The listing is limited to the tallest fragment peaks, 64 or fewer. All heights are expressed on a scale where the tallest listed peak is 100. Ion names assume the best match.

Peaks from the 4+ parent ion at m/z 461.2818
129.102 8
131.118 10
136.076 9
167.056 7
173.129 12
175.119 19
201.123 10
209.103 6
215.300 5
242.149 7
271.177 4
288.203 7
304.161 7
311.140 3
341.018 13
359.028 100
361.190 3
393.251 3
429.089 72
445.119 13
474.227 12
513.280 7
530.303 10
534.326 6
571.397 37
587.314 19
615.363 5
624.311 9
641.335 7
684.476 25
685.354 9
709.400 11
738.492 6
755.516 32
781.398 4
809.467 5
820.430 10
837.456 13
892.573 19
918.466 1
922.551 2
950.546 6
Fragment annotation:
175.12  y1
288.20  y2
571.40  y5
684.48  y6
755.52  y7
892.57  y8
534.33  y14^3+
242.15  b2
950.55  b8
271.18  y2-NH3
738.49  y7-NH3
922.55  a8
513.28  internal EIRN
Best hit: LQEIRNPVHAIGLLIR (prob. 90%)
Mods: none
Monoisotopic mass: 1841.0999 Da
Explained intensity: 31%
Source protein: Nuclear pore complex protein Nup160 (Nup160, Q9Z0W3)
Species: Mus musculus
Order not fixed by the main ion series: L1-Q2, E3-V8, G12-L14
Probably co-isolated: SRTELLEYFVK (3+), giving y3 393.25, b4 474.23, b5 587.31, y5 685.35

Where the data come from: The sample was sourced from Mus musculus. Experimental condition: material: nuclear extract; extract: GFP-trap immunoprecipitate. Enzyme used for proteolysis: trypsin. Fragment spectra were generated by HCD and measured on Q Exactive HF-X.